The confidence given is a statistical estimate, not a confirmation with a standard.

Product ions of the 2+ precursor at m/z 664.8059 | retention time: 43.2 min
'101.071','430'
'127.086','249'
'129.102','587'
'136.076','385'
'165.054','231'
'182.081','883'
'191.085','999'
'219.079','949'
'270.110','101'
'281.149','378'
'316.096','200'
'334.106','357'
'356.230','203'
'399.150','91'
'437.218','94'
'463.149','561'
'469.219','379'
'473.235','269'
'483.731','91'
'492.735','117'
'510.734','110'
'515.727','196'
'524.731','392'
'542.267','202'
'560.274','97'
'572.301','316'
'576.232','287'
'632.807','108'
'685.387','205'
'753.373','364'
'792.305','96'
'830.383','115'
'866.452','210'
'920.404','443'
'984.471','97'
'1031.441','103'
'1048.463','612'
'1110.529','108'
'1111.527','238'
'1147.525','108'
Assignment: M(ox)ADELSEKQVY
Confidence in the match: very strong
Close rivals: none found
Mods: oxidation on M1; Molecular formula: C56H89N13O22S; Calculated monoisotopic mass: 1327.5966 Da; Mass error: +0.5 ppm; Share of listed intensity explained: 74%; Bonds covered: 8 of 10; Species: Homo sapiens
Assignments:
101.07,imm. Q
136.08,imm. Y
182.08,y1
191.09,a2
219.08,b2
270.11,b3-CH4SO
281.15,y2
316.10,b3-H2O
334.11,b3
356.23,internal-KQV
399.15,b4-CH4SO
463.15,b4
473.24,internal-SEKQ
515.73,b9-H2O++
524.73,b9++
576.23,b5
632.81,precursor-CH4SO++
753.37,y6
792.31,b7
866.45,y7
920.40,b8
1031.44,b9-NH3
1048.46,b9
1110.53,y9
1147.53,b10

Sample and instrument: The specimen is from Homo sapiens. Experimental condition: strain: HCC1143; material: cells; extract: HLA class I bound peptides (immunoprecipitation); method: Q Exactive. Peptide fragmentation: HCD.